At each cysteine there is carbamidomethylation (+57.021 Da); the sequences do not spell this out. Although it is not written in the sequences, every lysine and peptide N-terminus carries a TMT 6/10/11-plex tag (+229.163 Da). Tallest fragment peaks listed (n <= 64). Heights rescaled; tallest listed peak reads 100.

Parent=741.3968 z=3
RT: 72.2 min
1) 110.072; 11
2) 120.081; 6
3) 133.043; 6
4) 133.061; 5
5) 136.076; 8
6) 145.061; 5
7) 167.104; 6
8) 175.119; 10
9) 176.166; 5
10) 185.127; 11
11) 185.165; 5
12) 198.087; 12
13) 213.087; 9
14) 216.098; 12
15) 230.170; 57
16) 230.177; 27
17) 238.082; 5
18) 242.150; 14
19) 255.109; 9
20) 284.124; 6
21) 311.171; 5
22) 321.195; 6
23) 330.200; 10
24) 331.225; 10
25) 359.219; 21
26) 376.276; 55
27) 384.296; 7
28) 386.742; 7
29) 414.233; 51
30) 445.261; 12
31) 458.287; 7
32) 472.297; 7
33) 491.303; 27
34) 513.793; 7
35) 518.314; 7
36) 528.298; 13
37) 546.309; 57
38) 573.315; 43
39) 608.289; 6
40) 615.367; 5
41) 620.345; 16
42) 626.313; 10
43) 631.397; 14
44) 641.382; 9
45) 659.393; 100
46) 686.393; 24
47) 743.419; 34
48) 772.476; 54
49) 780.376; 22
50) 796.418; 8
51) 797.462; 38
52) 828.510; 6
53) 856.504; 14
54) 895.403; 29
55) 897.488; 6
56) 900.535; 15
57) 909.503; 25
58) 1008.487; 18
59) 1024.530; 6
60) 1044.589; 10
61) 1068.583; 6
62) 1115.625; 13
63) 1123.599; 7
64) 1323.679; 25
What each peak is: 133.043 is immonium C(cam) | 145.061 is internal SG | 198.087 is internal QS-H2O | 216.098 is internal QS | 230.170 is cleaved tag | 242.150 is internal IQ | 376.276 is y1 | 445.261 is b2 | 491.303 is y2 | 518.314 is a3 | 528.298 is b3-H2O | 546.309 is b3 | 620.345 is y3 | 631.397 is a4 | 641.382 is b4-H2O | 659.393 is b4 | 772.476 is b5 | 780.376 is y4 | 895.403 is y5 | 900.535 is b6 | 1008.487 is y6 | 1044.589 is b8 | 1115.625 is b9
Proposed sequence: SQTIIQSGAVIDCEDK
Assignment confidence: confident, 99%
Theoretical neutral mass: 2221.1666 Da; Matched intensity: 52%; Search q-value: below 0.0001; Neutral mass: 2221.169 Da

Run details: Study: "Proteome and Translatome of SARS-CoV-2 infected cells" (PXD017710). Sample species: Homo sapiens. Sample details: run type: fraction series; material: cells; fraction: 3. The protease used was trypsin. Fragmentation: HCD; instrument: Q Exactive HF.